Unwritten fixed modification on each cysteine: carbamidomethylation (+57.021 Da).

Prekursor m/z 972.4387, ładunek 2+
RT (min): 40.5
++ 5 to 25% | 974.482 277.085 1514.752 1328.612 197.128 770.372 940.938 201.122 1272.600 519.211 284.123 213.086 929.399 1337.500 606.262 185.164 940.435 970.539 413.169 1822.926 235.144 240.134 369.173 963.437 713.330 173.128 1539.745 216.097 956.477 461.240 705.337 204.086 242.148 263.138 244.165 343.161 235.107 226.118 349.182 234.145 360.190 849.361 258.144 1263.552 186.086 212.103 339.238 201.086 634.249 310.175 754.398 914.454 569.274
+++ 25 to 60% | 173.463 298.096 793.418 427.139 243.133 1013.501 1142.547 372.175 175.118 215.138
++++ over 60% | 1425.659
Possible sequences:
- LEEM[Oxidation]PGEEGYPAYLSSR (90%)
Modified residues: oxidation on M4
Formula: C84H126N20O31S
Theoretical neutral mass: 1942.8619 Da
Backbone bonds with an ion: 10 of 16
Neutral mass: 1942.863 Da
Residues whose order the peaks leave open: L1-E2, G6-E7, P11-L14
Ions assigned: 175.118 is y1, 215.138 is a2, 243.133 is b2, 284.123 is PGE internal, 349.182 is y3, 372.175 is b3, 519.211 is b4, 713.330 is y13^2, 793.418 is y7, 940.435 is precursor-64^2, 940.938 is precursor-64^2 isotope, 956.477 is y8, 963.437 is precursor-18^2, 1013.501 is y9, 1142.547 is y10, 1328.612 is y12, 1425.659 is y13

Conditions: Enzyme used for proteolysis: trypsin. Note that the data were acquired on Orbitrap Fusion with HCD fragmentation.